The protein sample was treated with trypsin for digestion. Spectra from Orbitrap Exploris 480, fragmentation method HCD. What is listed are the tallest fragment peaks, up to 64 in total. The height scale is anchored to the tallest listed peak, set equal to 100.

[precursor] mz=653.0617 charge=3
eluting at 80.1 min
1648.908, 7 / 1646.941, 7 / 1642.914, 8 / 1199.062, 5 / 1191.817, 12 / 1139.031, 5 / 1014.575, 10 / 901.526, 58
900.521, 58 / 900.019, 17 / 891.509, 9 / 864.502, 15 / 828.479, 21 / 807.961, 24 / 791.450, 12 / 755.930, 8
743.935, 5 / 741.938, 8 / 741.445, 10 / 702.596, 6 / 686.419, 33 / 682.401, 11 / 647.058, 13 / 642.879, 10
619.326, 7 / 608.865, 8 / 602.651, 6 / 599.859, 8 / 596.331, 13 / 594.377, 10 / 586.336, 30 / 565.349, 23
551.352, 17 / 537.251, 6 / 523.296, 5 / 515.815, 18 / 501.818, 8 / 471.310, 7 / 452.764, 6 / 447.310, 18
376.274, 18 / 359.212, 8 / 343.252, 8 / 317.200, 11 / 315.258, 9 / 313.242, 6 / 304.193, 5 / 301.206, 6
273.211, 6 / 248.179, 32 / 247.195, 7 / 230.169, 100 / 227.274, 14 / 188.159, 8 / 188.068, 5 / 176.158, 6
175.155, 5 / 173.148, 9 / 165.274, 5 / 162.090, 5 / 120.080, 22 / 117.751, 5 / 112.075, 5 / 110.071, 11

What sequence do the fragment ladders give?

Precursor (3+) at m/z 653.0617: neutral mass 1956.163 Da.

y series, C-terminal end first, starting from the mass of water plus a proton (19.018):
y1 376.274: +357.256 = K(+229.16)
y2 447.310: +71.036 = A
y3 594.377: +147.067 = F
y4 741.445: +147.068 = F
y5 828.479: +87.034 = S
y? 1014.575: +186.096 = a mass that would fit W, or S + V
From the final y ion to the full peptide (MH+): 942.60 = an unassigned stretch

Take a proton (1.007) as the start and read the b series from the N-terminus:
b1 343.252: +342.245 = L/I with the terminal +229.16
b2 471.310: +128.058 = Q
b3 586.336: +115.026 = D

Joining the ladders at b 586.336 and y 1014.575: 357.27 = K(+229.16)

That gives (tmt)-LQDK(tmt)<gap 186.096>SFFAK(tmt); these steps do not settle the rest. Each L may be isoleucine.

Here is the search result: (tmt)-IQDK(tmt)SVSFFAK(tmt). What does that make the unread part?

186.096: SV, 186.100 by calculation
Whole peptide: calculated 1956.165 Da, measured 1956.163.

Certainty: 99%
Fragment matches:
- 376.274: y1
- 447.310: y2
- 594.377: y3
- 741.445: y4
- 828.479: y5
- 1014.575: y7
- 686.419: y8++
- 743.935: y9++
- 807.961: y10++
- 343.252: b1
- 471.310: b2
- 586.336: b3
- 515.815: b5++
- 565.349: b6++
- 608.865: b7++
- 682.401: b8++
- 755.930: b9++
- 791.450: b10++
- 599.859: b7-H2O++
- 315.258: a1
- 647.058: p-H2O+++
- 120.080: imm F
- 230.169: whole tag